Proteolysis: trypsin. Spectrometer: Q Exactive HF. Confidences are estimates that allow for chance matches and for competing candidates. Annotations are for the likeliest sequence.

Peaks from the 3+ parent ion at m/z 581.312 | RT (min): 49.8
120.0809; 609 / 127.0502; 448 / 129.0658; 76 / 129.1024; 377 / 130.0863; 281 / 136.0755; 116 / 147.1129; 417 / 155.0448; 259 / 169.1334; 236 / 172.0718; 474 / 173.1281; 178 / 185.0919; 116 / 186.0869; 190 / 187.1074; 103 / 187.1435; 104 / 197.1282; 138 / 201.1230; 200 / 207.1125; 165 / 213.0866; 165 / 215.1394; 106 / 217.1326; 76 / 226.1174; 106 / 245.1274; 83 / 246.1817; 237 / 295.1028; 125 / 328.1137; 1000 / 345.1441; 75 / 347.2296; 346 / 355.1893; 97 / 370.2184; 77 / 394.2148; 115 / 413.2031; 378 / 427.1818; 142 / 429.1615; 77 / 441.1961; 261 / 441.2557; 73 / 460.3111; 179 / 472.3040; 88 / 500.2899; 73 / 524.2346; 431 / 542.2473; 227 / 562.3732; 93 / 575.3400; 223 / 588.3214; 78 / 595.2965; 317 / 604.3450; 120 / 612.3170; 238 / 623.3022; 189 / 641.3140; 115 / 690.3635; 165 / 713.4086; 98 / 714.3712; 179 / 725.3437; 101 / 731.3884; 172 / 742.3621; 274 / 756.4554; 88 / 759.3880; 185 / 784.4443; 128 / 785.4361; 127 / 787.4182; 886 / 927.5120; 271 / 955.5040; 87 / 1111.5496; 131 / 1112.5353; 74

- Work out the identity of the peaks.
  imm. F at 120.0809, y1-H2O at 129.1024, y1-NH3 at 130.0863, y1 at 147.1129, b2-NH3 at 155.0448, b2 at 172.0718, y2 at 246.1817, PDD internal at 328.1137, y3 at 347.2296, NVR internal at 370.2184, y7²⁺ at 394.2148, VPDD internal at 427.1818, PDDI internal at 441.1961, ANVR internal at 441.2557, y4 at 460.3111, PVPDD internal at 524.2346, PDDIT internal at 542.2473, y5 at 575.3400, b6-NH3 at 595.2965, b6 at 612.3170, PDDITV internal at 641.3140, y6 at 690.3635, b7-NH3 at 742.3621, b7 at 759.3880, y7 at 787.4182, a9 at 927.5120, b9 at 955.5040

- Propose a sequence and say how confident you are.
  GNANVRFPVPDDITVK, 99%

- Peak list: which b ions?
  b2, b6, b7 and b9.

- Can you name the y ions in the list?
  y1, y2, y3, y4, y5, y6 and y7.